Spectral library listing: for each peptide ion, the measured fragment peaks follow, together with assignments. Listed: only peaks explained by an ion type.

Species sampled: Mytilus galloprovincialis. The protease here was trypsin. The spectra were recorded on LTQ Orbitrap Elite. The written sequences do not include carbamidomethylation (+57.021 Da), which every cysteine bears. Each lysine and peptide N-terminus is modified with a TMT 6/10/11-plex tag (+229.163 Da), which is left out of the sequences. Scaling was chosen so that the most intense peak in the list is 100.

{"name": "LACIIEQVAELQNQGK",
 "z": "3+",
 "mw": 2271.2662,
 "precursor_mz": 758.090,
 "mz": [1227.678, 1156.644, 1057.584, 929.523, 916.534, 901.530, 899.505, 803.449, 800.483, 786.423, 687.401, 675.393, 659.406, 658.370, 574.317, 561.351, 546.323, 544.326, 433.293, 414.288, 376.272, 343.251, 258.106, 243.132, 240.096, 230.168, 201.086, 102.054, 101.069],
 "intensity": [5.4, 4.5, 36.4, 48.8, 6.9, 6.1, 3.9, 17.2, 60.5, 11.9, 100.0, 30.7, 20.8, 3.9, 69.7, 21.9, 7.3, 4.6, 37.7, 11.8, 14.3, 8.6, 9.1, 6.7, 8.2, 26.7, 5.2, 7.1, 7.5],
 "label": ["b9", "b8", "b7", "b6", "y6", "a6", "y6-NH3", "y5", "b5", "y5-NH3", "b4", "y4", "a4", "y4-NH3", "b3", "y3", "a3", "y3-NH3", "y2", "b2", "y1", "b1", "internal-EQ", "internal-IE", "internal-EQ-H2O", "tag ion", "internal-AE", "immonium E", "immonium Q"]}
Match confidence: 0.99

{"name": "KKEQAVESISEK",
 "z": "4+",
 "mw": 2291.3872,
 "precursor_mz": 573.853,
 "mz": [1587.964, 1500.928, 1472.930, 1371.887, 1343.897, 1272.821, 1244.827, 1201.784, 921.504, 792.465, 785.478, 705.430, 592.349, 505.318, 487.306, 376.275, 230.170],
 "intensity": [35.5, 35.4, 10.3, 34.3, 33.6, 55.2, 32.6, 36.1, 6.9, 20.0, 5.3, 8.9, 100.0, 25.8, 8.3, 53.3, 70.9],
 "label": ["b8", "b7", "a7", "b6", "a6", "b5", "a5", "b4", "y6", "y5", "b8-H2O^2", "y4", "y3", "y2", "y2-H2O", "y1", "tag ion"]}
Match confidence: 0.99